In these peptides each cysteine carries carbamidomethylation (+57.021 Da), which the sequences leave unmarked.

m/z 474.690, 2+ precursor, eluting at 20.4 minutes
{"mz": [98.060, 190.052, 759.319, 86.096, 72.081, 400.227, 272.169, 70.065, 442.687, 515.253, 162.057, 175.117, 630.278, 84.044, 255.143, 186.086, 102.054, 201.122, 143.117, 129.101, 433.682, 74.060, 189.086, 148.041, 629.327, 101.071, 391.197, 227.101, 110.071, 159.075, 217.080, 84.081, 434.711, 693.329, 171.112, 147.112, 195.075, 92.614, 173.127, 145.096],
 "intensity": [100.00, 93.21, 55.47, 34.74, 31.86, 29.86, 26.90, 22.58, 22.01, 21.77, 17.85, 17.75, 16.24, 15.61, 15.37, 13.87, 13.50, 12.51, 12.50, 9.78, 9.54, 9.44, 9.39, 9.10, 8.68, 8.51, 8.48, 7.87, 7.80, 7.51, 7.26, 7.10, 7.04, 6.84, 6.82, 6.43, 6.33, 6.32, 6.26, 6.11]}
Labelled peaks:
175.117	y1
272.169	y2
400.227	y3
515.253	y4
630.278	y5
759.319	y6
190.052	b1
255.143	y2-NH3
162.057	a1
442.687	p-CH4SO^2
70.065	Imm-P
84.044	Imm-E-H2O
101.071	Imm-Q
102.054	Imm-E
Sequences that fit:
  (ac)-M(ox)EDDQPR | almost certain
Formula: C36H57N11O17S
Intensity explained: 51%
Backbone bonds with an ion: 6 of 6
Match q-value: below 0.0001
Protein: Cytotoxic granule associated RNA binding protein TIA1 (tia1, A0A671XQA6)
Protein's organism: Sparus aurata
Observed mass: 947.365 Da
Order taken from the database: none

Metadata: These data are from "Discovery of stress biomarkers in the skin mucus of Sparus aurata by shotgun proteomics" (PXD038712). The analysed material came from Sparus aurata. Conditions of this sample: material: skin mucus; treatment: repeated net-handling. Enzyme: trypsin. The data come from Q Exactive.